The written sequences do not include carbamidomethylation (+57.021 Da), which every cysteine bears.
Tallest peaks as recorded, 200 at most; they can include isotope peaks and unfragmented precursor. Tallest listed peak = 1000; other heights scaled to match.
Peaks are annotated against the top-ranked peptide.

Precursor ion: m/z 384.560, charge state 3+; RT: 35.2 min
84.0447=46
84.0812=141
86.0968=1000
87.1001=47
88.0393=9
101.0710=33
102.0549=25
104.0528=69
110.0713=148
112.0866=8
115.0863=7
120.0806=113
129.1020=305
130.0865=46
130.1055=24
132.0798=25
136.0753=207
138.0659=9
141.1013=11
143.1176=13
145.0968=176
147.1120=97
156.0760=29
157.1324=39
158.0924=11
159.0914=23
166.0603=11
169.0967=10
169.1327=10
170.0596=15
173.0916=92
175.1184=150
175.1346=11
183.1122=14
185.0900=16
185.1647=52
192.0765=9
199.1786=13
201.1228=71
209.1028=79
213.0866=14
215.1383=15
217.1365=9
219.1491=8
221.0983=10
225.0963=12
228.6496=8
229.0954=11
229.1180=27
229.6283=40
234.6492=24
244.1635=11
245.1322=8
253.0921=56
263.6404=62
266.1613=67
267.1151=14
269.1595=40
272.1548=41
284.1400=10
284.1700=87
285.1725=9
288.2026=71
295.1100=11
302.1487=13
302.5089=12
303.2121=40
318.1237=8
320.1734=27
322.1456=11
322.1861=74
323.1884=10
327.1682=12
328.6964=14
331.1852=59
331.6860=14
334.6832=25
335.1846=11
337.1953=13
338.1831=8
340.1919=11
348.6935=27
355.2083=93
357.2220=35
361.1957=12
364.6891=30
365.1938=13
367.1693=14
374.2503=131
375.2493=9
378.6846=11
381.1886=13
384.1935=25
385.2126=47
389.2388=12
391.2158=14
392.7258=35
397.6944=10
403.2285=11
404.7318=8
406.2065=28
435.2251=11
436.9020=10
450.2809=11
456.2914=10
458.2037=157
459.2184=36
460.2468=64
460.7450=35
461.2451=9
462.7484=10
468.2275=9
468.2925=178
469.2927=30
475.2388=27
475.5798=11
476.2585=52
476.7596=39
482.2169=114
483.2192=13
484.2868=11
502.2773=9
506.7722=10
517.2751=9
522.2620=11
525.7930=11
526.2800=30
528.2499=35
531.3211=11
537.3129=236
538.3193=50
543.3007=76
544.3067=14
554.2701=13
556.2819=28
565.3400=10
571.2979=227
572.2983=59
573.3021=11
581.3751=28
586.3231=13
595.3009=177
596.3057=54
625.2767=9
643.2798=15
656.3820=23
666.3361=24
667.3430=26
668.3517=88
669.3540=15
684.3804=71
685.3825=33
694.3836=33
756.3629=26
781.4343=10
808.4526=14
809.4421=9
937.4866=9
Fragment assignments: immonium K-NH3 84.0812; immonium L/I 86.0968; immonium L/I iso1 87.1001; immonium D 88.0393; immonium H 110.0713; immonium R-NH3 112.0866; y1-H2O 129.1020; y1-NH3 130.0865; y1-H2O iso1 130.1055; y1 147.1120; immonium W 159.0914; b3-NH3++ 221.0983; y4++ 234.6492; y2-H2O 266.1613; y2 284.1700; y2 iso1 285.1725; LAH internal 322.1861; LAH internal iso1 323.1884; y3-H2O 337.1953; y3-NH3 338.1831; y3 355.2083; y4-H2O 450.2809; y4 468.2925; y4 iso1 469.2927; a4 543.3007; a4 iso1 544.3067; b4-NH3 554.2701; b4 571.2979; b4 iso1 572.2983; b4 iso2 573.3021; y5 581.3751; a5 656.3820; b5 684.3804; b5 iso1 685.3825
What it could be:
1. WRDIILAHK, probability 0.99
Formula: C54H86N16O12
Share of listed intensity explained: 42%
Cleavages seen: 5 of 8
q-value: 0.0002
Observed mass: 1150.658 Da

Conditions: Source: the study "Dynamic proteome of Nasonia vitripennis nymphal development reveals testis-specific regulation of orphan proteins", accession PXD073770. The sample material stems from Nasonia vitripennis. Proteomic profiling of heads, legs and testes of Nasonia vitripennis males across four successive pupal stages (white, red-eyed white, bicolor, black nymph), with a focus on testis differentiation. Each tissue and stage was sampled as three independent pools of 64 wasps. Digestion was done with trypsin. Analysis was carried out on Q Exactive HF.